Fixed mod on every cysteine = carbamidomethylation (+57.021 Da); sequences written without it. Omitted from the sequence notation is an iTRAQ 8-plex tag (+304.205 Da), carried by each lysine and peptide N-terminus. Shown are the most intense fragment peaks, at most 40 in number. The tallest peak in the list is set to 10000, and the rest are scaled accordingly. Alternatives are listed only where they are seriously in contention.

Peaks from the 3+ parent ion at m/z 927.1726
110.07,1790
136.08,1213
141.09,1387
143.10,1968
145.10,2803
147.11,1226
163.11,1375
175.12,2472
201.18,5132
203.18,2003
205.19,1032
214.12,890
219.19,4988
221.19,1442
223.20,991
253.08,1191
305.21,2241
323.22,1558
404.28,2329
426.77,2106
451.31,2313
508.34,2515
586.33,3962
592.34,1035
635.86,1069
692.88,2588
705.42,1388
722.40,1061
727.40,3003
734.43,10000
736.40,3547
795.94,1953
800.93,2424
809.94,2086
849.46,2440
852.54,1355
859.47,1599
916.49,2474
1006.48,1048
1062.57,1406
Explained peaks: 451.31 is y1 +K, 508.34 is y2 +G, 734.43 is y4 +PE, 849.46 is y5 +D, 1062.57 is y7 +NV, 852.54 is b2 +KD, 426.77 is b2²⁺, 586.33 is b5²⁺ +FGD, 635.86 is b6²⁺ +V, 692.88 is b7²⁺ +N, 736.40 is b8²⁺ +S, 809.94 is b9²⁺ +F, 859.47 is b10²⁺ +V, 916.49 is b11²⁺ +N, 727.40 is b8-H2O²⁺, 800.93 is b9-H2O²⁺, 214.12 is int VN
Candidates:
1. KDFGDVNSFVNVDPEGK 99%
Molecular formula: C103[13C]21H195N30[15N]3O38
Explained intensity: 51%
Cleavages seen: 12 of 16
Termini: one end was not made by the enzyme

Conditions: Species sampled: Penaeus vannamei. The sample: material: hepatopancreas; treatment: white spot syndrome virus infection; time: 12 h post infection. Enzyme: trypsin. Instrument for these spectra: Q Exactive HF.